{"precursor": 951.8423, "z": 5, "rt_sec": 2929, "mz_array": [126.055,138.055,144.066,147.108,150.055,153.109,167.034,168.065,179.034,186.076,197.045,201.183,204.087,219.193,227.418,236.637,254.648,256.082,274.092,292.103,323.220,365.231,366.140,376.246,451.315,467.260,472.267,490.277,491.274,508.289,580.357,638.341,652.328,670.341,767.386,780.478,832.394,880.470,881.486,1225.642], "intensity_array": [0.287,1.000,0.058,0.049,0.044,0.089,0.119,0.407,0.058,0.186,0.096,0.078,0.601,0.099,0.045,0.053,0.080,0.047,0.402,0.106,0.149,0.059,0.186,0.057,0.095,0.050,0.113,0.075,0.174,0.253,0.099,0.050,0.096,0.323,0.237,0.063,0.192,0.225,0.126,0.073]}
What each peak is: -
Best match: no confident match
Precursor neutral mass: 4754.175 Da

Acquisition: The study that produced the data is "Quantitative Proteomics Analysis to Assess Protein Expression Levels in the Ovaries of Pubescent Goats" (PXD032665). Species of origin: Capra hircus. Sample details: strain: Anhui white goat; material: ovary; itraq mix: prepubertal and pubertal ovaries. The sample was digested using trypsin. Which instrument? Q Exactive HF.